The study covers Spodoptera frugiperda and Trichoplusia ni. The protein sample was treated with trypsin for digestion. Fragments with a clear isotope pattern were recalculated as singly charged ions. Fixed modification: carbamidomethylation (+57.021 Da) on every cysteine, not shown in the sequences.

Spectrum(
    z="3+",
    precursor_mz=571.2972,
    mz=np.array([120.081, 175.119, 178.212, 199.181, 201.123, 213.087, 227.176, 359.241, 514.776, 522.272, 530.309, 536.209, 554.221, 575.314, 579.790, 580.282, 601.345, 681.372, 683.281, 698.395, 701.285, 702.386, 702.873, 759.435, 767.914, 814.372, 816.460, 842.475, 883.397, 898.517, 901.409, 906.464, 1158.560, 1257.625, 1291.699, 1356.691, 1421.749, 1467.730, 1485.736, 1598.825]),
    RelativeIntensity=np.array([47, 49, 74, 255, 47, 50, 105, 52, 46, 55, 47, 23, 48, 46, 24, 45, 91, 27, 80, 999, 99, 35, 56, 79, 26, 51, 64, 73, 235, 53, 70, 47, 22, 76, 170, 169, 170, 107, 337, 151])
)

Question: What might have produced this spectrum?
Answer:
* EHADTFLSLPANQLR (0.99)

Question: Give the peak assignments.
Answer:
y1	175.12
y4	530.31
y5	601.35
y6	698.40
y8	898.52
b5	554.22
b6	701.29
b7	814.37
b8	901.41
y6-NH3	681.37
b5-H2O	536.21
b6-H2O	683.28
b8-H2O	883.40
LS internal	201.12
Imm-F	120.08

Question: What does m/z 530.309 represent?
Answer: m/z 530.309 corresponds to y4, i.e. the last 4 residues (NQLR), charge 1+.

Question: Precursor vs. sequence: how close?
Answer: The calculated m/z comes out at 571.2969, for an error of +0.5 ppm.

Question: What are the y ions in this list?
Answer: y1, y4, y5, y6 and y8.